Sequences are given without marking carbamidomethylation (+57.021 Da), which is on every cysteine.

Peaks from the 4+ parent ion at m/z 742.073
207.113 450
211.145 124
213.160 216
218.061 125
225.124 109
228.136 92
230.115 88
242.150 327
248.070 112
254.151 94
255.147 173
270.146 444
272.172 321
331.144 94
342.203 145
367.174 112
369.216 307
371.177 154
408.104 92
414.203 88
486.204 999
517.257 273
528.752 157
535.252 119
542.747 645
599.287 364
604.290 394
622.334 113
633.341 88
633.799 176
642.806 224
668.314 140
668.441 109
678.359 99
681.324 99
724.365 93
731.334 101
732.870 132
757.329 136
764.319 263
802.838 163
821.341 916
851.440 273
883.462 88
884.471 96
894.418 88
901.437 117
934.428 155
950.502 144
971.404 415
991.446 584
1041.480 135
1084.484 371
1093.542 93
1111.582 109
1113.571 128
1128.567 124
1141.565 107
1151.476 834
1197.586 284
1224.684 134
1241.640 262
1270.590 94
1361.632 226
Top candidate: HFHFSAEDLLSCCPICGLGCSGGMPR
Match probability: 0.99
Modifications: only the fixed ones; Formula: C124H189N37O38S5; Monoisotopic mass: 2964.2598 Da; Bond coverage: 13 of 25; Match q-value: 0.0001; Protein: Cathepsin B (Q9BLI9); Measured neutral mass: 2964.263 Da; Residues the ladder does not order: H1-D8, P14-I15, G22-M24, P25-R26
Matched peaks:
m/z 486.204: b(8)^2
m/z 821.341: y(8)
m/z 1151.476: y(11)
m/z 542.747: b(9)^2
m/z 991.446: y(10)
m/z 971.404: b(8)
m/z 604.290: y(6)
m/z 1084.484: b(9)
m/z 599.287: b(10)^2
m/z 272.172: y(2)
m/z 517.257: y(5)
m/z 764.319: y(7)
m/z 642.806: b(11)^2
m/z 633.799: b(11)-H2O^2
m/z 255.147: y(2)-NH3
m/z 802.838: b(13)^2
m/z 934.428: y(9)
m/z 371.177: CPI internal
m/z 342.203: DLL internal
m/z 218.061: CG internal
m/z 211.145: PI internal
m/z 248.070: SC internal
m/z 331.144: ICG internal
m/z 408.104: SCC internal
m/z 228.136: GLG internal

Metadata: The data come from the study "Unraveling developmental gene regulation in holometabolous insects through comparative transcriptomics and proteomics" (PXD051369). Species: Bombyx mori. Experimental condition: material: whole animal; time: pupa, day 3 post-pupation; stage: pupa. Peptides were generated by digestion with trypsin. Acquired on Orbitrap Exploris 480 with HCD.